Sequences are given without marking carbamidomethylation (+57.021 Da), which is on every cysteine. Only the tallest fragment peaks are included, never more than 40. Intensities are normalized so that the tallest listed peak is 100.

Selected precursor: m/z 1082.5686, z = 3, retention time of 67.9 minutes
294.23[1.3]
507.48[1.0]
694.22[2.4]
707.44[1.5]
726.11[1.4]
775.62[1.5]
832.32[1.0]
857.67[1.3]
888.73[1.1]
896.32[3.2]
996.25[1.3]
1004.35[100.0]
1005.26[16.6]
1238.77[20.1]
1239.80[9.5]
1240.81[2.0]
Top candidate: ESLEPNMKQGAALLFAHGLNVHFNLIEPR
Match probability: 0.60
Not ruled out: none
Neutral mass: 3244.684 Da
Matched peaks: 1004.35: b19++ | 1238.77: y10+ | 1239.80: y10+ isotope

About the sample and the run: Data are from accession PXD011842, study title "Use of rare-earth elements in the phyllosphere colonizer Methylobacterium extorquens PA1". The origin of the sample is Methylorubrum extorquens PA1. Conditions of this sample: strain: PA1; material: bacterial cells. Proteins were cut into peptides with trypsin. Precursors were fragmented using HCD; instrument: Orbitrap Fusion. Fragment m/z values are accurate only to about 0.5.